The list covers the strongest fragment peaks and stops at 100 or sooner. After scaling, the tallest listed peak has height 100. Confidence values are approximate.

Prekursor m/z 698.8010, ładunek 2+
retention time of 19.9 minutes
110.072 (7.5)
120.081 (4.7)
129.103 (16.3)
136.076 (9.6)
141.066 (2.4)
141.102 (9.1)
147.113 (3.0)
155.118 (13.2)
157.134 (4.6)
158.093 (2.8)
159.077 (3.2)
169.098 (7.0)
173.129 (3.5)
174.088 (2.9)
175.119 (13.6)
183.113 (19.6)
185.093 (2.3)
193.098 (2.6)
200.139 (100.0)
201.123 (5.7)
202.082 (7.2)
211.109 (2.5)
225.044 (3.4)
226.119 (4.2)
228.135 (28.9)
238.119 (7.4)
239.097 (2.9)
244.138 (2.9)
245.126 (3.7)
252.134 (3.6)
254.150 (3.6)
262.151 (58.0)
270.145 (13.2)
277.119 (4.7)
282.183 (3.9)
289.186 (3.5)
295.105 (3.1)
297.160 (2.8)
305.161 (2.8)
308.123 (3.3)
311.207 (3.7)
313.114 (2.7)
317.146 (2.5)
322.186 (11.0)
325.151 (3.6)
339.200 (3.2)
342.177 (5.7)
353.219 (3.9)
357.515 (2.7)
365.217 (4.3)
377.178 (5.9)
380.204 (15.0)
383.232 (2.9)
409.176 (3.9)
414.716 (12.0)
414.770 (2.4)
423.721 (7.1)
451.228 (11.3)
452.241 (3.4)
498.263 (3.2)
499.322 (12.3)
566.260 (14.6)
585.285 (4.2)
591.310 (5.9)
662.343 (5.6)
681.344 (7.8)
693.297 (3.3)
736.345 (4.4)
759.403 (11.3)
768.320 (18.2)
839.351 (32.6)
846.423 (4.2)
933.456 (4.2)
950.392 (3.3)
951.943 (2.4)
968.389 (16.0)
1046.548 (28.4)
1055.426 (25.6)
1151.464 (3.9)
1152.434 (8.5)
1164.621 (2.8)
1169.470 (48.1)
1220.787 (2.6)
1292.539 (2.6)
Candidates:
1. NINSEASDDEFR, 0.99
Elemental formula: C56H85N17O25; Monoisotopic mass: 1395.5903 Da; Error: -2.0 ppm; Cleavages seen: 9 of 11; Neutral mass: 1395.587 Da
Fragment annotation: immonium F 120.08 | internal AS-18 141.07 | y1-17 158.09 | internal AS 159.08 | internal NS-28 174.09 | y1 175.12 | a2 200.14 | internal NS 202.08 | b2-17 211.11 | b2 228.14 | internal EF 277.12 | y2-17 305.16 | y2 322.19 | b3-17 325.15 | b3 342.18 | y3 451.23 | y4 566.26 | y6 768.32 | y7 839.35 | y8-18 950.39 | y8 968.39 | y9 1055.43 | y10-18 1151.46 | y10-17 1152.43 | y10 1169.47

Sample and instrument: The peptides come from proteins digested with trypsin. MS/MS on Q Exactive, fragmentation by HCD.